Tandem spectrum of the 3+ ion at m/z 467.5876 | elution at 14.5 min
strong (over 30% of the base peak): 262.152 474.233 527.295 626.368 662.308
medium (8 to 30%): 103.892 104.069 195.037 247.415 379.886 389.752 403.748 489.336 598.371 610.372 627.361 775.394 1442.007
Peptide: RGEALVISTPDSR 90%
Formula: C58H101N19O21 | Error: -0.7 ppm | Explained intensity: 65% | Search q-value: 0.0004 | Source protein: Acetate kinase (ackA, A0A4P9CFG8) | Species: Eubacterium maltosivorans | Neutral mass: 1399.741 Da
Identified fragments: 626.368 [b6+] | 527.295 [b5+] | 662.308 [y6+] | 474.233 [y4+] | 262.152 [y2+] | 598.371 [a6+] | 775.394 [y7+]

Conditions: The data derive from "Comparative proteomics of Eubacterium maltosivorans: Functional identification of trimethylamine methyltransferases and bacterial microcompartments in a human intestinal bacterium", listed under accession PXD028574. The specimen is from Eubacterium maltosivorans. The sample: material: cells; medium: basal medium with 2.5 g/L peptone and 2.5 g/L yeast extract; treatment: betaine; dose: 20 mM; time: late exponential phase. Protein digestion was performed with trypsin. These are HCD spectra acquired on Orbitrap Exploris 480.